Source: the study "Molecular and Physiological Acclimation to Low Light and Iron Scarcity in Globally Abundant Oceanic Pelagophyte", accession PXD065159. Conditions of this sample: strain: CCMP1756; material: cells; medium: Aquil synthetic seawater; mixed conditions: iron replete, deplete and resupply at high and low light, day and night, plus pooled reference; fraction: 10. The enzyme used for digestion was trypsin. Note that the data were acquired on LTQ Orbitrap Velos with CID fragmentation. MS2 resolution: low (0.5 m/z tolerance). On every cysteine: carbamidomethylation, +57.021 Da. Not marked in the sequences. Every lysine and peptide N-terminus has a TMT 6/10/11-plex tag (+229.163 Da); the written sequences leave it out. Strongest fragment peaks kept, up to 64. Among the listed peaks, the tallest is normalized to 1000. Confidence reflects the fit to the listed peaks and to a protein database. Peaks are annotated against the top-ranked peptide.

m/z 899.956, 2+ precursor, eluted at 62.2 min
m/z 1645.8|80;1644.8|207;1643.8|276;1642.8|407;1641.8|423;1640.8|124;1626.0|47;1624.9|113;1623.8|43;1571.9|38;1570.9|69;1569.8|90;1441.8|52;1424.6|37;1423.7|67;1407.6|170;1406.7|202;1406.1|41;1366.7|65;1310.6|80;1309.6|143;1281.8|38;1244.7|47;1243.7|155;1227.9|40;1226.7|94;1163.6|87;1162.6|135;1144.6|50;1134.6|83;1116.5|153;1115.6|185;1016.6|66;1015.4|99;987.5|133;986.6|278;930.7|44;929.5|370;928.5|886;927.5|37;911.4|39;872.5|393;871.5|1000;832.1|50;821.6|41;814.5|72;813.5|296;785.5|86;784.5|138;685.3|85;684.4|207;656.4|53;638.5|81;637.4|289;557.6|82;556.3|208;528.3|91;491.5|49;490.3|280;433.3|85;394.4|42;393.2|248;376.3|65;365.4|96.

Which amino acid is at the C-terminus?
Lysine [K].

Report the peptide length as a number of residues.
Its length is 11 residues.

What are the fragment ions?
376.3 = y1, 433.3 = y2, 490.3 = y3, 637.4 = y4, 784.5 = y5, 871.5 = y6, 986.6 = y7, 1115.6 = y8, 1243.7 = y9, 1406.7 = y10, 393.2 = b1, 556.3 = b2, 684.4 = b3, 813.5 = b4, 928.5 = b5, 1015.4 = b6, 1162.6 = b7, 1309.6 = b8, 1366.7 = b9, 1423.7 = b10, 1226.7 = y9-NH3, 911.4 = b5-NH3, 1144.6 = b7-H2O, 365.4 = a1, 528.3 = a2, 656.4 = a3, 1134.6 = a7, 491.5 = y3 isotope, 638.5 = y4 isotope, 685.3 = b3 isotope, 785.5 = y5 isotope, 814.5 = b4 isotope, 872.5 = y6 isotope, 929.5 = b5 isotope, 987.5 = y7 isotope, 1016.6 = b6 isotope, 1116.5 = y8 isotope, 1163.6 = b7 isotope, 1227.9 = y9-NH3 isotope, 1244.7 = y9 isotope, 1310.6 = b8 isotope, 1407.6 = y10 isotope, 1424.6 = b10 isotope

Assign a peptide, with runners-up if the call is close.
#1 YYQEDSFFGGK (high)

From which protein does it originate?
Urea transporter (PCAL00307_LOCUS14949, A0A7S4A030), residues 43 to 53; it is shared, with other genes numbering 1.